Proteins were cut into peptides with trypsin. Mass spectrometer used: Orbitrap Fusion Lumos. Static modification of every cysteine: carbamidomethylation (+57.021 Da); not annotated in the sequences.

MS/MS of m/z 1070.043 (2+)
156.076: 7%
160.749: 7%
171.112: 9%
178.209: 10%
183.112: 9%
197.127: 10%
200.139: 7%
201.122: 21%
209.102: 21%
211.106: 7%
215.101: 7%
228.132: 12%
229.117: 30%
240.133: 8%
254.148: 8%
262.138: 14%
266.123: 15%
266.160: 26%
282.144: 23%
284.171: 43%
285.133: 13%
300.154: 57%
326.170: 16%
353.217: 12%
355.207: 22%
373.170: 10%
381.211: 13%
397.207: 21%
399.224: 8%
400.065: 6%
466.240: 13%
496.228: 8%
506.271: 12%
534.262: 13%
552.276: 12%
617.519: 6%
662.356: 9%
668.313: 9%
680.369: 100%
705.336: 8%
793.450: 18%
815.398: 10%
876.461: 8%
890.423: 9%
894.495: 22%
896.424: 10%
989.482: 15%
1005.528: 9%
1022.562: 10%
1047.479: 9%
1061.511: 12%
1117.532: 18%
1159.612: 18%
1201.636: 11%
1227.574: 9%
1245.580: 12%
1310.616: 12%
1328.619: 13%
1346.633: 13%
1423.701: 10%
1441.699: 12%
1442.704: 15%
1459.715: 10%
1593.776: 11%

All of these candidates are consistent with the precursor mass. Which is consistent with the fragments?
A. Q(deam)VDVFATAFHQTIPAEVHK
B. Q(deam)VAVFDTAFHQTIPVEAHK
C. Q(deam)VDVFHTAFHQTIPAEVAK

Best fit: B

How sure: 95%
Peak assignments:
171.112 int. VA
197.127 int. PV
201.122 a2
209.102 int. AH
211.106 b2-18
229.117 b2
266.123 int. HQ
266.160 y2-18
282.144 b3-18
284.171 y2
285.133 int. FH
300.154 b3
326.170 int. PVE
355.207 y3
381.211 b4-18
397.207 int. PVEA
399.224 b4
466.240 y4-18
534.262 int. PVEAH
662.356 y6-18
680.369 y6
793.450 y7
815.398 b8-18
894.495 y8
1005.528 y18^2
1022.562 y9
1117.532 b10
1159.612 y10
1227.574 b11-18
1245.580 b11
1328.619 b12-18
1346.633 b12
1441.699 b13-18
1442.704 b13-17
1459.715 b13
1593.776 y14